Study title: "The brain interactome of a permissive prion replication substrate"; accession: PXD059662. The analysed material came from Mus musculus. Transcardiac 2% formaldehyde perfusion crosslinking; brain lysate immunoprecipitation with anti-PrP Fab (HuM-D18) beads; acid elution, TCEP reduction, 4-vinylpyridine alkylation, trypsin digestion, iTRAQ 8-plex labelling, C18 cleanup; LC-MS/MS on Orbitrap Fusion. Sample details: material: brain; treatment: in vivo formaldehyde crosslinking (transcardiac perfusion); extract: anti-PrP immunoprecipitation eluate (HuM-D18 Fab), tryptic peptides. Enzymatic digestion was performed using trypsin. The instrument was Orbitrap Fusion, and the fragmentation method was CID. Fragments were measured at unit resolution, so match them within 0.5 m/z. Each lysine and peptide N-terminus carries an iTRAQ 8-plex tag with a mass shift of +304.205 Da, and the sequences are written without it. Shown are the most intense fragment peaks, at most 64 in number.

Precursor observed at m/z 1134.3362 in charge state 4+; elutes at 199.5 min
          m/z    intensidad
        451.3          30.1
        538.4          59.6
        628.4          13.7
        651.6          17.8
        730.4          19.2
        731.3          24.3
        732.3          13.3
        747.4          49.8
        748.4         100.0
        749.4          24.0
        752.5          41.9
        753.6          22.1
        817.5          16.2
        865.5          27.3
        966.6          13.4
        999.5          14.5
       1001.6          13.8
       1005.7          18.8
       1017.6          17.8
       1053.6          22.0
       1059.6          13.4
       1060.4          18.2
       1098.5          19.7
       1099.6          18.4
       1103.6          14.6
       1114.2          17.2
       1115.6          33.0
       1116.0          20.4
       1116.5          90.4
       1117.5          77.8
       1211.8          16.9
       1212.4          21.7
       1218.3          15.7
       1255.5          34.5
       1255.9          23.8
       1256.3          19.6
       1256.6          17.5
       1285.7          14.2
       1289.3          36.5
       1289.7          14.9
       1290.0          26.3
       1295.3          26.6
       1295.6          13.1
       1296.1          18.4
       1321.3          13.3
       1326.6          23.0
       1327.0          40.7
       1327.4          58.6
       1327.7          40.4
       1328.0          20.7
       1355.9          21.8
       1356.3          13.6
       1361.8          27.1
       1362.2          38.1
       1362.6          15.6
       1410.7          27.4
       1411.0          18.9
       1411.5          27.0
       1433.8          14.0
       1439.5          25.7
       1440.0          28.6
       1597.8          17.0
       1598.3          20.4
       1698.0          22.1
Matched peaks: y1 = 451.3; y2 = 538.4; y3 = 651.6; y4 = 752.5; y5 = 865.5; y6 = 966.6; y7 = 1053.6; y18++ = 1285.7; b5 = 817.5; y17-H2O++ = 1212.4; y4 iso1 = 753.6
Possible identities:
1. VDNALQSGN[Deamidated]SQESVTEQDSKDSTYSLSSTLTLSK isolated at M+1	long shot, 25%
2. VDNALQSGN[Deamidated]SQESVTEQ[Deamidated]DSKDSTYSLSSTLTLSK	long shot, 15%
3. VDNALQSGNSQ[Deamidated]ESVTEQ[Deamidated]DSKDSTYSLSSTLTLSK	long shot, 10%
4. VDNALQ[Deamidated]SGNSQESVTEQ[Deamidated]DSKDSTYSLSSTLTLSK	long shot, 10%